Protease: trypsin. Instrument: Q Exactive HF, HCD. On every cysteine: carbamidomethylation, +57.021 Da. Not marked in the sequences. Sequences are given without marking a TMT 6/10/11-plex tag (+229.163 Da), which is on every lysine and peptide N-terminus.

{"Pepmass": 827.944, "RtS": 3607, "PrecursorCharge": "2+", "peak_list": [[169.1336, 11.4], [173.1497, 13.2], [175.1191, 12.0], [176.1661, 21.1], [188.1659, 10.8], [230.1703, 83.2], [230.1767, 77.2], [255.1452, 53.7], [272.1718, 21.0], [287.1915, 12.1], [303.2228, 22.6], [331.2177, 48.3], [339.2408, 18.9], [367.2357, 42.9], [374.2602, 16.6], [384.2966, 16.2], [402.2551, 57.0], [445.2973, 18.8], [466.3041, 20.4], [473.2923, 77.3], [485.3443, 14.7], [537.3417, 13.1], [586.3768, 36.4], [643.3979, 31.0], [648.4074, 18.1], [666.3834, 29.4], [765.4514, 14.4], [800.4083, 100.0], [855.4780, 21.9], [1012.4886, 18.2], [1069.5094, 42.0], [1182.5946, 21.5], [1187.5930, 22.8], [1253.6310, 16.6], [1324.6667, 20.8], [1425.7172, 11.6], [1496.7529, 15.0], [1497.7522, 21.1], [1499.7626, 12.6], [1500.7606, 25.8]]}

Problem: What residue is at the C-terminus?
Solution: R, arginine.

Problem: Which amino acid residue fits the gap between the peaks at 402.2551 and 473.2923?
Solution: The gap is 71.0372, which matches alanine (A), residue mass 71.0371.

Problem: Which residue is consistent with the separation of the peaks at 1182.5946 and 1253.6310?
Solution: The gap equals 71.0364 and corresponds to alanine (A), which has a residue mass of 71.0371.

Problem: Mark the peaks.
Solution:
ion	m/z
y8	800.4083
intact tag	230.1703
b3	473.2923
b2	402.2551
y2-NH3	255.1452
b1	331.2177
y11	1069.5094
b4	586.3768
b5	643.3979
b11	1187.5930
a1	303.2228
b7	855.4780
y12	1182.5946
y2	272.1718
y14	1324.6667
a3	445.2973
y10	1012.4886
a2	374.2602
y13	1253.6310
y1	175.1191

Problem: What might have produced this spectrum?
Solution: TAALGPDSMGGPVPR
Estimated probability: 99%
Alternative assignments: none close

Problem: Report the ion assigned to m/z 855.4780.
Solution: m/z 855.4780 represents b7, namely the first 7 residues (TAALGPD), charge 1+.

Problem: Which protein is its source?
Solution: Protein YIF1A (YIF1A, O95070), residues 251 to 265.

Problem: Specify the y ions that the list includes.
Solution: y1, y2, y8, y10, y11, y12, y13 and y14.

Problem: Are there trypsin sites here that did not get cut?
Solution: None present.